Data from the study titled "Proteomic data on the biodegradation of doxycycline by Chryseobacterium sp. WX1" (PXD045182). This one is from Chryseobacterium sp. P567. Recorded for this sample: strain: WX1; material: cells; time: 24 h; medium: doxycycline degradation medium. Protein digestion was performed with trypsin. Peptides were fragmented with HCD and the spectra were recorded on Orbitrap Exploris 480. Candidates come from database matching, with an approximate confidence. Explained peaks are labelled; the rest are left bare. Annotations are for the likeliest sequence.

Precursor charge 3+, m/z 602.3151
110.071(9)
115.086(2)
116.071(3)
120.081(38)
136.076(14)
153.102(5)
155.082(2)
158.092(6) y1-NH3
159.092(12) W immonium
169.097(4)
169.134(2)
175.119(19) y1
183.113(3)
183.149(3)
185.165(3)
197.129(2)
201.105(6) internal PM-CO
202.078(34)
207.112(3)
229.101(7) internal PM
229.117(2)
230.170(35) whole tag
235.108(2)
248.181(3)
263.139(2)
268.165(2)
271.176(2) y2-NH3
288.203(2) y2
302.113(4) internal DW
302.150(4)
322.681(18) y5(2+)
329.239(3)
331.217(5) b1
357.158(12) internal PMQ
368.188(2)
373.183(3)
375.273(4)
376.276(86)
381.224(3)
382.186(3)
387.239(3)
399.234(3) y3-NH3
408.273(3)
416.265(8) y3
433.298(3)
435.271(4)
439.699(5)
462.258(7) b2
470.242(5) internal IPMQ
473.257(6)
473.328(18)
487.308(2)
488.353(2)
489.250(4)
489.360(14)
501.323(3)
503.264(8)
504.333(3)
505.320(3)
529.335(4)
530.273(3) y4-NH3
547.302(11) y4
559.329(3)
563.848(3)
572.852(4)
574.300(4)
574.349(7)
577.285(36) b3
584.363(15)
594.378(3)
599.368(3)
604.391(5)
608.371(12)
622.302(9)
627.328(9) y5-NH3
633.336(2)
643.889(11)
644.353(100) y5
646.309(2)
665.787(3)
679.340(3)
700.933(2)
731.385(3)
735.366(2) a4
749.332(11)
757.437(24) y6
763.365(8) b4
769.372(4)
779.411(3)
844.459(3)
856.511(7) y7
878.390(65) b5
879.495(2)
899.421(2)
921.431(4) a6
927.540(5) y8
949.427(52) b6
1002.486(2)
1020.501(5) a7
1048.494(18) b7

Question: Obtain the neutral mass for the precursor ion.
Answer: 1803.923 Da, from (m/z − 1.00728) × 3.

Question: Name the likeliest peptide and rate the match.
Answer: [TMT6plex]-TMDWDAVIPMQIR (confidence 99%)

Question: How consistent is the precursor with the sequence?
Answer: Theory gives m/z 602.3144; the error is then +1.1 ppm.